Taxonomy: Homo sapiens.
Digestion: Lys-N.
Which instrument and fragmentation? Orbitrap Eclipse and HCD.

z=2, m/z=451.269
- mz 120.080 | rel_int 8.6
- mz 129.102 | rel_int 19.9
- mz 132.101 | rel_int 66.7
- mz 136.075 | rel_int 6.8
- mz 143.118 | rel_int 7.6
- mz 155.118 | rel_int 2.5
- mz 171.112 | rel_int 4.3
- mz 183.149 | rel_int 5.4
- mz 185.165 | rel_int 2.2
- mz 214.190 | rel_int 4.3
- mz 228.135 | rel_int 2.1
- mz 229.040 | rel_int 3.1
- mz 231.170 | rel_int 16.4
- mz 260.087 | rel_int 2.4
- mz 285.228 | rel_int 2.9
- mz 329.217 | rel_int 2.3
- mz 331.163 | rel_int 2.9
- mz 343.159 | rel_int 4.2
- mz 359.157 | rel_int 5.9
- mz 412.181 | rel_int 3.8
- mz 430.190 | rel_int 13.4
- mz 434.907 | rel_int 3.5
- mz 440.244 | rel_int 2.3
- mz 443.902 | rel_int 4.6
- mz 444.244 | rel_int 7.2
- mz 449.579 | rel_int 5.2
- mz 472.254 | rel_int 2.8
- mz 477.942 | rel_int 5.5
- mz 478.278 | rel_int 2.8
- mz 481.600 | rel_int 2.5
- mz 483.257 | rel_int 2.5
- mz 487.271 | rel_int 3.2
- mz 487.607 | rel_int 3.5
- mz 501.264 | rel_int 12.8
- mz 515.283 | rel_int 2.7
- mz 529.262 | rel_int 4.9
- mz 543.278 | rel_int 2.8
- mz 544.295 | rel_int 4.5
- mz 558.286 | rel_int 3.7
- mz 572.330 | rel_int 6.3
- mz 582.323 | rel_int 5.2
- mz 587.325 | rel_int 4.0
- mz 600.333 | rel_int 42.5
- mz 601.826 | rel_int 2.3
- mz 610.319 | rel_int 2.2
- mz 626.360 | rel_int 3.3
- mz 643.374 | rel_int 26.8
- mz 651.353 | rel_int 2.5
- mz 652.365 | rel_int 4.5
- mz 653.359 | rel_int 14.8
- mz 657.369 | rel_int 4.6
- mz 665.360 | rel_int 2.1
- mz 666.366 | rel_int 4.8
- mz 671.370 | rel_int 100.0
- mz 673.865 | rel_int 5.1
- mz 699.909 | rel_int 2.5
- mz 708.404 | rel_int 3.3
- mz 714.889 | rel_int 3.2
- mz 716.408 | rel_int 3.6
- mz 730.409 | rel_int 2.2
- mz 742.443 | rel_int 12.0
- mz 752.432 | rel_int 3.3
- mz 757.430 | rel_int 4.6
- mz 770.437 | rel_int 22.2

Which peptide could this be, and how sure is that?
{"KLSDGVAVL": "99%"}

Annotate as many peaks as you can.
| m/z | ion |
|---|---|
| 132.101 | y(1) |
| 143.118 | VA-CO internal |
| 171.112 | VA internal |
| 214.190 | a(2) |
| 228.135 | GVA internal |
| 231.170 | y(2) |
| 260.087 | SDG internal |
| 329.217 | b(3) |
| 343.159 | DGVA internal |
| 359.157 | SDGV internal |
| 444.244 | b(4) |
| 483.257 | b(5)-H2O |
| 501.264 | b(5) |
| 582.323 | b(6)-H2O |
| 600.333 | b(6) |
| 643.374 | a(7) |
| 653.359 | b(7)-H2O |
| 671.370 | b(7) |
| 742.443 | a(8) |
| 752.432 | b(8)-H2O |
| 770.437 | b(8) |

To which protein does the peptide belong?
60 kDa heat shock protein, mitochondrial (HSPD1, P10809), residues 396 to 404.